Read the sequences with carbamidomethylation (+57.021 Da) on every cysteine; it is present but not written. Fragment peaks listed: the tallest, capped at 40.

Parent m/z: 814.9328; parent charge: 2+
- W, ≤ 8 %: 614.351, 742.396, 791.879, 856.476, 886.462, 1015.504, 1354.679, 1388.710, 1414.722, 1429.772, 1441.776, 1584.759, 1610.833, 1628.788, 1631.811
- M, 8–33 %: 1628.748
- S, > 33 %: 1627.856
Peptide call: TINDNSKIEPEIQK
How sure: 90%
Modified residues: none | Molecular formula: C69H117N19O26 | Precursor mass error: +5.7 ppm | Matched intensity: 9% | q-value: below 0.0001 | Protein match: Glutamine--fructose-6-phosphate aminotransferase [isomerizing] (glmS, A0A3M7TI62) | Species: Chryseobacterium nematophagum
Fragment assignments: 614.35 = y5; 856.48 = y7; 886.46 = b8; 1015.50 = b9; 1354.68 = b12; 1414.72 = y12

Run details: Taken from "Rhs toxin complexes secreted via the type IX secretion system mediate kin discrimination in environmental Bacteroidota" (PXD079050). The sample is from Chryseobacterium nematophagum. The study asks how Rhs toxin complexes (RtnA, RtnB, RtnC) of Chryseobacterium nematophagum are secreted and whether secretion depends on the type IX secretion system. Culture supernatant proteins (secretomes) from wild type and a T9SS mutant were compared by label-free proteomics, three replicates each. Conditions of this sample: material: culture supernatant (secreted proteins); time: overnight culture; extract: TCA precipitation. Digestion: trypsin. The instrument was timsTOF HT.